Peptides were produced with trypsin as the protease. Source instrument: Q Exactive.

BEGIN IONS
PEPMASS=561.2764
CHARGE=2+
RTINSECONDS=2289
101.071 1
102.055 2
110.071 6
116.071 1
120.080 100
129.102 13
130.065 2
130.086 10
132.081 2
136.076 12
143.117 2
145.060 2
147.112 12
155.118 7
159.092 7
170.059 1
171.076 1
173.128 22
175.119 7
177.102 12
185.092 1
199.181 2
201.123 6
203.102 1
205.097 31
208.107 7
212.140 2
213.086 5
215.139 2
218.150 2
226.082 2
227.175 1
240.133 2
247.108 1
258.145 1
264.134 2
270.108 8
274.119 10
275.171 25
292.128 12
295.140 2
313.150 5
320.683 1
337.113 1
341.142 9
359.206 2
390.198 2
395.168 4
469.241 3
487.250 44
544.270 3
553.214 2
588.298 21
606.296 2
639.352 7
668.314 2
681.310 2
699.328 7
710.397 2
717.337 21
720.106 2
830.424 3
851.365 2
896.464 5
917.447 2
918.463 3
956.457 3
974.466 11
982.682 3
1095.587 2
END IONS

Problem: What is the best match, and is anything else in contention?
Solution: FGSIETPDGAK, 0.99

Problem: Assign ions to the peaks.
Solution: 147.112 [y1]; 218.150 [y2]; 275.171 [y3]; 390.198 [y4]; 487.250 [y5]; 588.298 [y6]; 717.337 [y7]; 830.424 [y8]; 917.447 [y9]; 205.097 [b2]; 292.128 [b3]; 129.102 [y1-H2O]; 130.086 [y1-NH3]; 201.123 [y2-NH3]; 258.145 [y3-NH3]; 469.241 [y5-H2O]; 699.328 [y7-H2O]; 274.119 [b3-H2O]; 177.102 [a2]; 264.134 [a3]; 145.060 [GS internal]; 185.092 [PD-CO internal]; 213.086 [PD internal]; 270.108 [PDG internal]; 341.142 [PDGA internal]; 102.055 [imm(E)]; 120.080 [imm(F)]

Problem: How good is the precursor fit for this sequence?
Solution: A theoretical m/z of 561.2773 puts the error at -1.6 ppm.